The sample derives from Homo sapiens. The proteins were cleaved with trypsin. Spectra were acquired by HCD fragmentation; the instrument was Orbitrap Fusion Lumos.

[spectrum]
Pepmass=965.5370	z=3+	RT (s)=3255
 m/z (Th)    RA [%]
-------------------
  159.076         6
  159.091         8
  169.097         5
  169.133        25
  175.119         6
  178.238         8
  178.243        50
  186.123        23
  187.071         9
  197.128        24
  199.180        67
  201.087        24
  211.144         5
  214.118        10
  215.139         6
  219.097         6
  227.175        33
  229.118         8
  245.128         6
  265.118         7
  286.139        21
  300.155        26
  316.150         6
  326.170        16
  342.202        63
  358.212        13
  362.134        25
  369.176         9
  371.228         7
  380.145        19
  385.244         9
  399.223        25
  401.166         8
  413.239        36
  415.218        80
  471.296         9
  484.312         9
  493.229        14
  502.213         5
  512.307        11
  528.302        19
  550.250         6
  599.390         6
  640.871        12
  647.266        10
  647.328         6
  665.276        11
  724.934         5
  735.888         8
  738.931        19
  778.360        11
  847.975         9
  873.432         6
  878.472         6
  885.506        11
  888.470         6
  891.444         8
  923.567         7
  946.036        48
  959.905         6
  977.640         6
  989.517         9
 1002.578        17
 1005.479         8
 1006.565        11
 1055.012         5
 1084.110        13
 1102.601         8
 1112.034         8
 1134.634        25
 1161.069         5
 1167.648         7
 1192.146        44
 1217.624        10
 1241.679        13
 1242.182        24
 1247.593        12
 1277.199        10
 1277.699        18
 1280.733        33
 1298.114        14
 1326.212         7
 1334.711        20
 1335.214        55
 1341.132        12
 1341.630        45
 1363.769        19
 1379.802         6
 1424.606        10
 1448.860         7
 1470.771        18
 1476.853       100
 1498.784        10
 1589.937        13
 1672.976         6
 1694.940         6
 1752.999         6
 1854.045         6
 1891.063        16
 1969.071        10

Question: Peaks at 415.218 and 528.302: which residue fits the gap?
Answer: A gap of 113.084 fits leucine or isoleucine (L/I), residue mass 113.084.

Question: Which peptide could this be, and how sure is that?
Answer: LLDAVDTYIPVPARDLEKPFLLPVEA (confident, 99%)

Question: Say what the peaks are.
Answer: 199.180 a2+ | 201.087 y2-H2O+ | 219.097 y2+ | 227.175 b2+ | 286.139 internal-DAV | 300.155 y3-H2O+ | 316.150 internal-VDT | 326.170 internal-PVE | 342.202 b3+ | 358.212 internal-PFL | 362.134 internal-DTY-H2O | 371.228 internal-LEK | 380.145 internal-DTY | 385.244 a4+ | 399.223 internal-LDAV | 401.166 internal-DAVD | 413.239 b4+ | 415.218 y4+ | 471.296 internal-PFLL | 484.312 a5+ | 493.229 internal-DTYI | 512.307 b5+ | 528.302 y5+ | 847.975 y15++ | 873.432 b8-H2O+ | 885.506 y8+ | 891.444 b8+ | 946.036 y17++ | 1002.578 y18++ | 1084.110 y19++ | 1134.634 y20++ | 1192.146 y21++ | 1241.679 y22++ | 1242.182 y22++ iso1 | 1277.199 y23++ | 1277.699 y23++ iso1 | 1334.711 y24++ | 1335.214 y24++ iso1 | 1694.940 y15+ | 1891.063 y17+

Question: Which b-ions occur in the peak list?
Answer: b2, b3, b4, b5 and b8.

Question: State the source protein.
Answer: Elongation factor Tu, mitochondrial (TUFM, P49411), residues 242 to 267.

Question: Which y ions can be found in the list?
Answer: y2, y4, y5, y8, y15, y17, y18, y19, y20, y21, y22, y23 and y24.

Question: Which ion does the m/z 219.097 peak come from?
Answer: m/z 219.097, ion y2+, the last 2 residues (EA), charge 1+.